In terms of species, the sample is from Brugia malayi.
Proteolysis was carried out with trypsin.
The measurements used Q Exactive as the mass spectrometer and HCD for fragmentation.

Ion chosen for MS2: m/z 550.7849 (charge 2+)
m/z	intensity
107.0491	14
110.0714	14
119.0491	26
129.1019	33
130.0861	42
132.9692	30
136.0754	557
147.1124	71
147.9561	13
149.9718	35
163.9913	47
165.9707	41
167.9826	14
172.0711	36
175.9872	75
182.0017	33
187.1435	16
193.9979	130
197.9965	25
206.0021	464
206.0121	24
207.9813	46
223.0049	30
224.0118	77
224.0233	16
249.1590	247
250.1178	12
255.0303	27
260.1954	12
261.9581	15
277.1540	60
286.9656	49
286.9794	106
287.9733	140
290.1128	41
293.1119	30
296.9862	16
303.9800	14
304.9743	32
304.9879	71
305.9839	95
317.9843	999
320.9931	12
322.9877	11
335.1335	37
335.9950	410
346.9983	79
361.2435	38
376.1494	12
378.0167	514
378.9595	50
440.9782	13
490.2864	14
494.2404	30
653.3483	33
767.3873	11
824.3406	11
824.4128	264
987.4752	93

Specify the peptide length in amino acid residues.
Residue count: 9.

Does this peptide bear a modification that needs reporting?
No.

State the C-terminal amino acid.
It is lysine (K).

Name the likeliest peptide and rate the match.
* LYGNYETLK (very high)

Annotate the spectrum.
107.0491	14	unknown
110.0714	14	unknown
119.0491	26	unknown
129.1019	33	y(1)-H2O
130.0861	42	y(1)-NH3
132.9692	30	unknown
136.0754	557	imm(Y)
147.1124	71	y(1)
147.9561	13	unknown
149.9718	35	unknown
163.9913	47	unknown
165.9707	41	unknown
167.9826	14	unknown
172.0711	36	unknown
175.9872	75	unknown
182.0017	33	unknown
187.1435	16	unknown
193.9979	130	unknown
197.9965	25	unknown
206.0021	464	unknown
206.0121	24	unknown
207.9813	46	unknown
223.0049	30	unknown
224.0118	77	unknown
224.0233	16	unknown
249.1590	247	a(2)
250.1178	12	unknown
255.0303	27	unknown
260.1954	12	y(2)
261.9581	15	unknown
277.1540	60	b(2)
286.9656	49	unknown
286.9794	106	unknown
287.9733	140	unknown
290.1128	41	unknown
293.1119	30	unknown
296.9862	16	unknown
303.9800	14	unknown
304.9743	32	unknown
304.9879	71	unknown
305.9839	95	unknown
317.9843	999	unknown
320.9931	12	unknown
322.9877	11	unknown
335.1335	37	internal-YGN
335.9950	410	unknown
346.9983	79	unknown
361.2435	38	y(3)
376.1494	12	unknown
378.0167	514	unknown
378.9595	50	unknown
440.9782	13	unknown
490.2864	14	y(4)
494.2404	30	y(8)++
653.3483	33	y(5)
767.3873	11	y(6)
824.3406	11	b(7)-NH3
824.4128	264	y(7)
987.4752	93	y(8)

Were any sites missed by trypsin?
None.

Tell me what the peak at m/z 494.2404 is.
The peak at m/z 494.2404 is the ion y(8)++, which here means the last 8 residues (YGNYETLK), charge 2+.